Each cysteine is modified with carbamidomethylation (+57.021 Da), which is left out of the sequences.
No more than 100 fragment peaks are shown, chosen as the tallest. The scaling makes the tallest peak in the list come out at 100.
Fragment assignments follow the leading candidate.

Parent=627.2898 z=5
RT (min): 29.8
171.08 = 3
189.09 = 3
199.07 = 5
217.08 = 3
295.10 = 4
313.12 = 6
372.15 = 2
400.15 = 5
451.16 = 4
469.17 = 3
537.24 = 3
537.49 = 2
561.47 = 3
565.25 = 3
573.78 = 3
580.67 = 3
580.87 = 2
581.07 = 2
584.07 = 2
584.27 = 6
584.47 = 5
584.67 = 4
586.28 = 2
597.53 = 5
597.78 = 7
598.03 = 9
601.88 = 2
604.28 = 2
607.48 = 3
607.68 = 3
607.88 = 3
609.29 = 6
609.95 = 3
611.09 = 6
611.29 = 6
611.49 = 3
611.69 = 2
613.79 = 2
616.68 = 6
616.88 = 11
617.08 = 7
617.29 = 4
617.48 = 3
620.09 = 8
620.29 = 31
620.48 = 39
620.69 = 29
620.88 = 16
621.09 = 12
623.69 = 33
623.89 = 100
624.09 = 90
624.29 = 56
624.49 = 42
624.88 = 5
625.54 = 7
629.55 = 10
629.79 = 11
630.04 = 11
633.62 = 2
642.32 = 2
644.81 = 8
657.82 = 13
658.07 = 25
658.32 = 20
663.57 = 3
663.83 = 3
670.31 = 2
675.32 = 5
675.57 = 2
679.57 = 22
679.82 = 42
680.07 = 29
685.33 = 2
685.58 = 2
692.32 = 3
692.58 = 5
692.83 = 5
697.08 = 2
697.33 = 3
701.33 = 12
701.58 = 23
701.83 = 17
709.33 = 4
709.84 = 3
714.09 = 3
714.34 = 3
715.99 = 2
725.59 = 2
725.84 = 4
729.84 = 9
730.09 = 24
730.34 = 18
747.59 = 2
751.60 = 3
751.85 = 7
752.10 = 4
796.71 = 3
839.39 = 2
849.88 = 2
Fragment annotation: 189.09 a2; 199.07 b2-H2O; 217.08 b2; 313.12 b3-H2O; 400.15 b4-H2O; 565.25 y9-NH3++; 573.78 y9++; 584.07 y25^5; 584.27 y25^5 M+1; 584.47 y25^5 M+2; 584.67 y25^5 M+3; 586.28 y15+++; 609.29 y10++; 623.69 precursor-H2O^5; 623.89 precursor-NH3^5; 624.09 precursor-NH3^5 M+1; 624.29 precursor-NH3^5 M+2; 624.49 precursor-NH3^5 M+3; 644.81 y11++; 670.31 y17+++; 709.33 y12++; 715.99 y18+++; 730.34 b13-H2O++; 849.88 b15-NH3++
Assignment: ESNSSLQLQHHDTTHEAATYGSM[+15.9949]RPYR
Conf.: probable, 90%
Modifications: oxidation on M23
Elemental formula: C130H198N42O47S
Mass error: +0.3 ppm
Intensity explained: 40%
Protein: BTB/POZ domain-containing protein KCTD3 (KCTD3, Q9Y597)
Location: 625-651
Species: Homo sapiens
Observed mass: 3131.413 Da

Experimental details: Taxon: Homo sapiens. Digestion enzyme: trypsin. Precursors were fragmented using HCD.